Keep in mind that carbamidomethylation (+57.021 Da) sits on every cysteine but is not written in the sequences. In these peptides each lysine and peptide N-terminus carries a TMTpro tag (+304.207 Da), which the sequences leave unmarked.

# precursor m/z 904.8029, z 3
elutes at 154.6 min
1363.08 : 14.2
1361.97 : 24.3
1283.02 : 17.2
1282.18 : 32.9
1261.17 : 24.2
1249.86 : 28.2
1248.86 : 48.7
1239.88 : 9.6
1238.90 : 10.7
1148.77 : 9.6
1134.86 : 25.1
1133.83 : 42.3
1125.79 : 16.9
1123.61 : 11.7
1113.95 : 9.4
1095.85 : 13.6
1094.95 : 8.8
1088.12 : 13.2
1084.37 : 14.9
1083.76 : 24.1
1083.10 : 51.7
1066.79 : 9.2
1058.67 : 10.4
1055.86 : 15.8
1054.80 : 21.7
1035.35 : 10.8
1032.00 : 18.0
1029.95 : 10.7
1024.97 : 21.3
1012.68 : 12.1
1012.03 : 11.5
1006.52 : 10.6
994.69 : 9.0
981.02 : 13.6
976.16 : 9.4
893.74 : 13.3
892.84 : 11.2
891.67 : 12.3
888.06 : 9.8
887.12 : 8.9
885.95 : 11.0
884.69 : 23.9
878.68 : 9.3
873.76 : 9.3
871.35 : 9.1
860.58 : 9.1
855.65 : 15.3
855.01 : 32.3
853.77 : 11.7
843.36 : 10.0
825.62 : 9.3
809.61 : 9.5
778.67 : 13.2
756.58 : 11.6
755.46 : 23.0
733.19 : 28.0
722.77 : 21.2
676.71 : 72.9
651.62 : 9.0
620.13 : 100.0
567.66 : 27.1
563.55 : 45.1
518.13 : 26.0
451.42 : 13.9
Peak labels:
1133.83 y9
567.66 y9++
1248.86 y10
1361.97 y11
755.46 b4
1012.68 b6
1125.79 b7
563.55 b7++
1238.90 b8
620.13 b8++
676.71 b9++
733.19 b10++
1024.97 b15++
891.67 y7-NH3
994.69 b6-H2O
756.58 b4 isotope
1134.86 y9 isotope
1239.88 b8 isotope
1249.86 y10 isotope
1363.08 y11 isotope
Assignment: ATDYPCLLILDPQNEFETLR 0.90
PTMs: only the fixed ones | Theoretical neutral mass: 2711.3801 Da | Taxon: Homo sapiens | Precursor neutral mass: 2711.387 Da | Residues the ladder does not order: A1-Y4, P5-C6, P12-E15, F16-R20

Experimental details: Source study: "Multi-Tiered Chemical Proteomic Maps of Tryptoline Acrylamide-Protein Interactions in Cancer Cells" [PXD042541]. Derived from Homo sapiens. Sample conditions: strain: Ramos; material: cells. The proteins underwent trypsin digestion. Fragment ions were generated by CID. Fragment m/z values are accurate only to about 0.5.